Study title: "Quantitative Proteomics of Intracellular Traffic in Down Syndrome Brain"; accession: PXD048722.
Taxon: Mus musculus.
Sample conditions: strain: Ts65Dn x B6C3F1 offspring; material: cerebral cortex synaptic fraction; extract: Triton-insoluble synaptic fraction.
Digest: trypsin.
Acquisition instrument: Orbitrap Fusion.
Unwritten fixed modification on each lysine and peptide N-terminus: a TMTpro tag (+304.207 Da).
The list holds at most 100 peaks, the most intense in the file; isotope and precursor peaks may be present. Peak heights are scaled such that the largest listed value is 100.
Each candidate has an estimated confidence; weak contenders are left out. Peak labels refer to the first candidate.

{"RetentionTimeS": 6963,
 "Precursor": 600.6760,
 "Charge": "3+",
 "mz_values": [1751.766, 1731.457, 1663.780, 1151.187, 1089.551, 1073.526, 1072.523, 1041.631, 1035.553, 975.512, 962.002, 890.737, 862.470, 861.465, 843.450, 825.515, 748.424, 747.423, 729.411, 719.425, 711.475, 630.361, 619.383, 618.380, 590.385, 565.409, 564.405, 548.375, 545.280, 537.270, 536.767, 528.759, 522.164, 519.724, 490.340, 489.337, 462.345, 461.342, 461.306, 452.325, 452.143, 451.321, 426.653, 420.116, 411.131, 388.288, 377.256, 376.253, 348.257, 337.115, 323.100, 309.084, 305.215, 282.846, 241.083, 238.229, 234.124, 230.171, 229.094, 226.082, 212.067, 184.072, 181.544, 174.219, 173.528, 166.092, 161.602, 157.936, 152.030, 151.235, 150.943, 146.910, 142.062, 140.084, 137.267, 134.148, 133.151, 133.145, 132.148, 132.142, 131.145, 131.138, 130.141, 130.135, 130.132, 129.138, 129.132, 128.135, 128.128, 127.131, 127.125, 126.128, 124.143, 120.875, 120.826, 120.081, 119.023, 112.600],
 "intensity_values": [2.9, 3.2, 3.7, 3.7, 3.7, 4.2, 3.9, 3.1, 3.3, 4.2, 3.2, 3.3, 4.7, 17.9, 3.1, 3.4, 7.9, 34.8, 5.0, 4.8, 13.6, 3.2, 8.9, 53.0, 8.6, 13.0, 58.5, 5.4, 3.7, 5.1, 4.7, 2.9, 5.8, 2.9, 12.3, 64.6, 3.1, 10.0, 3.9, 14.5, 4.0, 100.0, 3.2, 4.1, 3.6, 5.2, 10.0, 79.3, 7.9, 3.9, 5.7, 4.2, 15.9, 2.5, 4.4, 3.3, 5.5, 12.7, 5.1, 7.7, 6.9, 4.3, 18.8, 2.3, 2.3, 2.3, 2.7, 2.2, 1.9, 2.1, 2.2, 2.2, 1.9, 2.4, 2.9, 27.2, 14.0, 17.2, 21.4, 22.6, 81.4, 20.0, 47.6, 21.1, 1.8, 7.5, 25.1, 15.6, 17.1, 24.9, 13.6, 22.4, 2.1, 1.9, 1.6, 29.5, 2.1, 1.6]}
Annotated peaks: 120.081 -> imm. F, 126.128 -> reporter, 127.125 -> reporter, 127.131 -> reporter, 128.128 -> reporter, 128.135 -> reporter, 129.132 -> reporter, 129.138 -> reporter, 130.132 -> reporter, 130.135 -> reporter, 130.141 -> reporter, 131.138 -> reporter, 131.145 -> reporter, 132.142 -> reporter, 132.148 -> reporter, 133.145 -> reporter, 133.151 -> reporter, 134.148 -> reporter, 229.094 -> internal NN, 305.215 -> cleaved tag, 348.257 -> a1, 376.253 -> b1, 377.256 -> b1 isotope, 451.321 -> y1, 452.325 -> y1 isotope, 461.342 -> a2, 462.345 -> a2 isotope, 489.337 -> b2, 490.340 -> b2 isotope, 564.405 -> y2, 565.409 -> y2 isotope, 590.385 -> a3, 618.380 -> b3, 619.383 -> b3 isotope, 711.475 -> y3, 719.425 -> a4, 729.411 -> b4-H2O, 747.423 -> b4, 748.424 -> b4 isotope, 825.515 -> y4, 843.450 -> b5-H2O, 861.465 -> b5, 862.470 -> b5 isotope, 975.512 -> b6, 1072.523 -> b7-NH3, 1073.526 -> b7-NH3 isotope, 1089.551 -> b7
Possible peptides:
  AIEENNNFIK | 99%
PTMs: only the fixed ones
Theoretical neutral mass: 1799.0074 Da
Precursor error: -0.7 ppm
Cleavages seen: 9 of 9
From protein: Stathmin-4 (Stmn4, P63042)
Protein's organism: Mus musculus